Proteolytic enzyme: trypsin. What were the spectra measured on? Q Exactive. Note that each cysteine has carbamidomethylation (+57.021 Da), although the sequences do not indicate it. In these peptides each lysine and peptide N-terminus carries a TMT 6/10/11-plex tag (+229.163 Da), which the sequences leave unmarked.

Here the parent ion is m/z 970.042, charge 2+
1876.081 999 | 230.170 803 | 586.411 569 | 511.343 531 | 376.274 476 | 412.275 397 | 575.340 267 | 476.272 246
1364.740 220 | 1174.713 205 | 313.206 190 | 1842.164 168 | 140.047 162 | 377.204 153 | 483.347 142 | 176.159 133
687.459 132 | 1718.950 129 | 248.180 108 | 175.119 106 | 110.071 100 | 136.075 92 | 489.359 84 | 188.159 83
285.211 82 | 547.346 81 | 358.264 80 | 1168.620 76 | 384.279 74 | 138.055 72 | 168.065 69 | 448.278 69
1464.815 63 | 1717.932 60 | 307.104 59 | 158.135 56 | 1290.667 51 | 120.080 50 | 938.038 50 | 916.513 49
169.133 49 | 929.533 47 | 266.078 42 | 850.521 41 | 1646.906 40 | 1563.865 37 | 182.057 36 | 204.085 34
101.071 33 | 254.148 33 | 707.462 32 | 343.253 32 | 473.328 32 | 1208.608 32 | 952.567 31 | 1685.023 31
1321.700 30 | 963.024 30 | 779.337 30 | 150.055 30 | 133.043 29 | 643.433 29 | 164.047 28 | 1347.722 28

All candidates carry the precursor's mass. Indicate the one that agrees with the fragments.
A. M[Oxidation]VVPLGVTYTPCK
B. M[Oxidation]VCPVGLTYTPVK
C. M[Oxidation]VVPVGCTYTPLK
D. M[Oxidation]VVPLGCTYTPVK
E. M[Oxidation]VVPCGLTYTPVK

C

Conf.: 99%
Identified fragments:
ion	m/z
tag ion	230.17
y3	586.41
b3-CH4SO	511.34
y1	376.27
b2-CH4SO	412.28
b3	575.34
b2	476.27
y10	1364.74
b1	377.20
y4	687.46
immonium Y	136.08
y2	489.36
a3	547.35
y1-H2O	358.26
y8	1168.62
a2	448.28
precursor-CH4SO++	938.04
y5	850.52
int(PVG)	254.15
b5-CH4SO	707.46
immonium C(cam)	133.04
y10-NH3	1347.72